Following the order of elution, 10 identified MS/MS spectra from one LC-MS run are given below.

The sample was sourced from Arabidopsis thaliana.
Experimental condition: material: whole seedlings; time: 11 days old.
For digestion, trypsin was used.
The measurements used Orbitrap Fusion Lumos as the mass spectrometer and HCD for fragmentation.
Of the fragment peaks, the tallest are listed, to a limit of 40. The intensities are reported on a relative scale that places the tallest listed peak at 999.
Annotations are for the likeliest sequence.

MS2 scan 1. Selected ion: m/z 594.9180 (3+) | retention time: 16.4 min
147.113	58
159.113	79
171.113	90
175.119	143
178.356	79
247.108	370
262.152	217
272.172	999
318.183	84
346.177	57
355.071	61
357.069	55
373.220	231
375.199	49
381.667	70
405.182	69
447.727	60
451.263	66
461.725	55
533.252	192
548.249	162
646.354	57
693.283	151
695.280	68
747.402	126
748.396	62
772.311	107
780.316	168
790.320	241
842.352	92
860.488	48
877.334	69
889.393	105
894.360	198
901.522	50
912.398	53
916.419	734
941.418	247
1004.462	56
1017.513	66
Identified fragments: 175.12 y1 | 373.22 y3 | 533.25 y4 | 693.28 y5 | 780.32 y6 | 894.36 y7 | 790.32 b7 | 889.39 b8 | 877.33 y7-NH3 | 772.31 b7-H2O
Candidate: MAEHSSFVNSC[+57.0215]C[+57.0215]PTR
Certainty: 99%
Bonds covered: 7 of 14; Neutral mass: 1781.732 Da

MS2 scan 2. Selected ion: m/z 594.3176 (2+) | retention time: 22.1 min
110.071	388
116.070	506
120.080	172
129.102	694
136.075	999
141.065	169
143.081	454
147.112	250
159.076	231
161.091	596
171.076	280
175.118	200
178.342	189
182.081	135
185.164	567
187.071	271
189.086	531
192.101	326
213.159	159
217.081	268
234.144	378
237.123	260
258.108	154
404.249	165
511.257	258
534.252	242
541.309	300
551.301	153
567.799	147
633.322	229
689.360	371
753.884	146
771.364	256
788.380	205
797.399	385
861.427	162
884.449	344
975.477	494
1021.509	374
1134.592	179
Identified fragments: 147.11 y1 | 534.25 y5 | 633.32 y6 | 861.43 y8 | 975.48 y9 | 213.16 b2 | 129.10 y1-H2O | 185.16 a2
Candidate: VINDLVNGSEK
Certainty: 98%
Bonds covered: 5 of 10; Neutral mass: 1186.621 Da
Probably co-isolated: STSESGVIHLDDHGISK/3 at m/z 594.63, with 189.09 b2 | 234.14 y2 | 404.25 y4 | 541.31 y5 | 771.36 y7 | 884.45 y8 | 1021.51 y9 | 1134.59 y10

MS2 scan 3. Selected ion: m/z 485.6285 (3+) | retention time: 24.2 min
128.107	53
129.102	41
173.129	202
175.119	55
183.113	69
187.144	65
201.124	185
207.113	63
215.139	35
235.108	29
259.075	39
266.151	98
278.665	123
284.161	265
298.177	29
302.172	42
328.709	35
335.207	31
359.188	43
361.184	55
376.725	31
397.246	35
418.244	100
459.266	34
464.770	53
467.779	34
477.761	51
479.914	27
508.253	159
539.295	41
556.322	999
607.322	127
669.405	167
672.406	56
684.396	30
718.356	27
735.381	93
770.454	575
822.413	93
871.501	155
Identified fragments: 672.41 y6 | 129.10 b2²⁺ | 684.40 b6
Candidate: KKAENIVALLNNK
Certainty: 90%
Bonds covered: 3 of 12; Neutral mass: 1453.864 Da
Probably co-isolated: VTTLPNGLR/2 at m/z 485.79, with 175.12 y1 | 201.12 b2 | 302.17 b3 | 459.27 y4 | 556.32 y5 | 669.41 y6 | 770.45 y7 | 871.50 y8

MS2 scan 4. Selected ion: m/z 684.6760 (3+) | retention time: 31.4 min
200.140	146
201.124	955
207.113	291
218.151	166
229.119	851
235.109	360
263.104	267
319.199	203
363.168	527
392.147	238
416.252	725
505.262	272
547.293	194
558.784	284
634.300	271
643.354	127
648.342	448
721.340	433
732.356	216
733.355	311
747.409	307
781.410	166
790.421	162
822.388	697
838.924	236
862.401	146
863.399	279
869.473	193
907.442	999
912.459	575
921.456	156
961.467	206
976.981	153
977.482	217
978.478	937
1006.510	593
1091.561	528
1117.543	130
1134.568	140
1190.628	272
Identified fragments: 218.15 y2 | 319.20 y3 | 505.26 y5 | 721.34 y7 | 822.39 y8 | 921.46 y9 | 978.48 y10 | 1091.56 y11 | 1190.63 y12 | 781.41 y16²⁺ | 838.92 y17²⁺ | 912.46 y18²⁺ | 976.98 y19²⁺ | 229.12 b2 | 862.40 b8 | 961.47 b9 | 200.14 y2-H2O | 201.12 a2 | 263.10 int FD | 392.15 int EFD | 977.48 y19²⁺ 13C
Candidate: VEFDEGGKVIGVTSEGETAK
Certainty: 99%
Bonds covered: 13 of 19; Neutral mass: 2051.006 Da
Probably co-isolated: YAQVC[+57.0215]VTMPTAK/2 at m/z 684.84, with 235.11 b2 | 363.17 b3 | 416.25 y4 | 547.29 y5 | 648.34 y6 | 747.41 y7 | 907.44 y8 | 1006.51 y9 | 1134.57 y10

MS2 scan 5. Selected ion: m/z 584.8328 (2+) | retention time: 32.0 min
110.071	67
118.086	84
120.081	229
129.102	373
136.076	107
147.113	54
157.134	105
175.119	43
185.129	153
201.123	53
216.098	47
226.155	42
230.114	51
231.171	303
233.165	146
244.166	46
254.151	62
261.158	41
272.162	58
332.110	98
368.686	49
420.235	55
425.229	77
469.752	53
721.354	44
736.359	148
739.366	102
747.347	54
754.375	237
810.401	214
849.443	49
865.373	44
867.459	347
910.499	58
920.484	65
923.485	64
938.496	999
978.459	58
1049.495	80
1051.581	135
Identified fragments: 118.09 y1 | 231.17 y2 | 226.16 b2 | 754.38 b8 | 867.46 b9 | 938.50 b10 | 469.75 b10²⁺ | 1051.58 b11 | 736.36 b8-H2O | 368.69 b8-H2O²⁺ | 849.44 b9-H2O | 425.23 b9-H2O²⁺ | 920.48 b10-H2O | 910.50 a10 | 157.13 int IA-CO | 185.13 int IA | 201.12 int SI | 254.15 int SIA-H2O | 272.16 int SIA
Candidate: KPPGGETSIALV
Certainty: 90%
Bonds covered: 5 of 11; Neutral mass: 1167.651 Da

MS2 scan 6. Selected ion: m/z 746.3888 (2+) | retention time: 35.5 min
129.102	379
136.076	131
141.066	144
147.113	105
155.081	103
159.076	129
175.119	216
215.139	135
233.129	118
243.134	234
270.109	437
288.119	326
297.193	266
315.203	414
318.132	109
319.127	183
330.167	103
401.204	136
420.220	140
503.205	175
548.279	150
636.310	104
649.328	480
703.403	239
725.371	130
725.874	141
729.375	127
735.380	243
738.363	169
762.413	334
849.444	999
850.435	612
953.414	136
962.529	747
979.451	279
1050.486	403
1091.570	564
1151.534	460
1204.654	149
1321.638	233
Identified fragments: 175.12 y1 | 420.22 y4 | 548.28 y5 | 649.33 y6 | 762.41 y7 | 849.44 y8 | 962.53 y9 | 1091.57 y10 | 1204.65 y11 | 159.08 b2 | 288.12 b3 | 401.20 b4 | 141.07 b2-H2O | 270.11 b3-H2O | 215.14 int LT | 243.13 int EL | 330.17 int SEL
Candidate: ASELELSLTQSSAR
Certainty: 99%
Bonds covered: 10 of 13; Neutral mass: 1490.763 Da

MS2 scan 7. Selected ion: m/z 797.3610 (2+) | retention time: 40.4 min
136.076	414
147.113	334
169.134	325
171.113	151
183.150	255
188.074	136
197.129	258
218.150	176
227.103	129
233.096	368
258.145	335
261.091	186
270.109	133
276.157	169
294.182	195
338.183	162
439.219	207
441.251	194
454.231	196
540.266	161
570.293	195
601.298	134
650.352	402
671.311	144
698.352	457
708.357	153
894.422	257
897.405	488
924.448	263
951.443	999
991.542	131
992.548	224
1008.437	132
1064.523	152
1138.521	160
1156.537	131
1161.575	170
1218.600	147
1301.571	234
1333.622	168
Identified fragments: 147.11 y1 | 218.15 y2 | 708.36 y6 | 894.42 y8 | 951.44 y9 | 1064.52 y10 | 1161.58 y11 | 1218.60 y12 | 1333.62 y13 | 261.09 b2 | 233.10 a2 | 270.11 int DGP | 601.30 int PIGGEF
Candidate: MEDGPIGGEFEDVAK
Certainty: 99%
Bonds covered: 9 of 14; Neutral mass: 1592.707 Da
Probably co-isolated: VASSTGVILDPVYSGK/2 at m/z 796.93, with 171.11 b2 | 258.15 b3 | 454.23 y4 | 650.35 y6 | 991.54 y9

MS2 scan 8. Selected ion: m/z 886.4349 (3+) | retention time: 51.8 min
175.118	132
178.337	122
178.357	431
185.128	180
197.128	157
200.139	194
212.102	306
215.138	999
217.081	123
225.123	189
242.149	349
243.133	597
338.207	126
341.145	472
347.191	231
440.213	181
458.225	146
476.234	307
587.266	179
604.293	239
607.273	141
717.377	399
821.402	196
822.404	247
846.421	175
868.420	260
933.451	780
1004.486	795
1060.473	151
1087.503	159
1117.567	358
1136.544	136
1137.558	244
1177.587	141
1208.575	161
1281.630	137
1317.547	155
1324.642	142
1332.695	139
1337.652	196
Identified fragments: 347.19 y3 | 476.23 y4 | 604.29 y5 | 717.38 y6 | 846.42 y7 | 933.45 y8 | 1004.49 y9 | 1117.57 y10 | 1337.65 y12 | 1087.50 y19²⁺ | 243.13 b2 | 458.23 y4-H2O | 587.27 y5-NH3 | 225.12 b2-H2O | 338.21 b3-H2O | 215.14 a2 | 185.13 int LA | 217.08 int SE | 242.15 int LQ
Candidate: EILQSESFKEEGYLASELQEAEK
Certainty: 99%
Bonds covered: 11 of 22; Neutral mass: 2656.283 Da

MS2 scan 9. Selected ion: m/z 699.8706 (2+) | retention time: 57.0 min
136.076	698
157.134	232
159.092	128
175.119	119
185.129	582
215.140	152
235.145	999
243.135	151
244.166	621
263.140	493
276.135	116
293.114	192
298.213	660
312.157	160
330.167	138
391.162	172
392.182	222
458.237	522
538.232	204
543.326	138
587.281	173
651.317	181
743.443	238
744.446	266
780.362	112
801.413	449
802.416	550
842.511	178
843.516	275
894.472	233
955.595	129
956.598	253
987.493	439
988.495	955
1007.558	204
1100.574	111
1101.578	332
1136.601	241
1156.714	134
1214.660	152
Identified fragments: 244.17 y2 | 894.47 y7 | 1007.56 y8 | 1136.60 y9 | 263.14 b2 | 392.18 b3 | 235.15 a2 | 391.16 int DFQ | 538.23 int DFQF | 136.08 Y immonium
Candidate: VYEIDFQFIPK
Certainty: 90%
Bonds covered: 4 of 10; Neutral mass: 1397.727 Da
Probably co-isolated: AILLWTLEPGER/2 at m/z 699.39, with 175.12 y1 | 185.13 b2 | 298.21 b3 | 458.24 y4 | 587.28 y5 | 801.41 y7 | 987.49 y8 | 1100.57 y9

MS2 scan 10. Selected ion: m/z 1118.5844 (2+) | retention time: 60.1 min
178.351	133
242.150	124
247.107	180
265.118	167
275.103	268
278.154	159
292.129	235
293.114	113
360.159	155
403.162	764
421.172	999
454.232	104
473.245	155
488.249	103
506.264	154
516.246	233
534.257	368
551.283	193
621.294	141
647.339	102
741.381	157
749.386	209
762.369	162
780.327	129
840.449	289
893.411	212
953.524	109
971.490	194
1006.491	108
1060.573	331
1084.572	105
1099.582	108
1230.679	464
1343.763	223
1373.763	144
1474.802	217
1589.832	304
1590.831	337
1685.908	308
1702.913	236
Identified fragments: 278.15 y2 | 506.26 y4 | 621.29 y5 | 749.39 y6 | 1060.57 y9 | 1230.68 y11 | 1343.76 y12 | 1474.80 y13 | 1589.83 y14 | 1702.91 y15 | 293.11 b2 | 421.17 b3 | 534.26 b4 | 647.34 b5 | 762.37 b6 | 893.41 b7 | 1006.49 b8 | 488.25 y4-H2O | 1099.58 y10-H2O | 275.10 b2-H2O | 403.16 b3-H2O | 516.25 b4-H2O | 265.12 a2 | 242.15 int QI | 292.13 int YQ | 360.16 int IDM | 473.25 int IIDM | 1590.83 y14 13C
Candidate: EYQIIDMLIGPTLKDEVMK
Certainty: 99%
Bonds covered: 12 of 18; Neutral mass: 2235.154 Da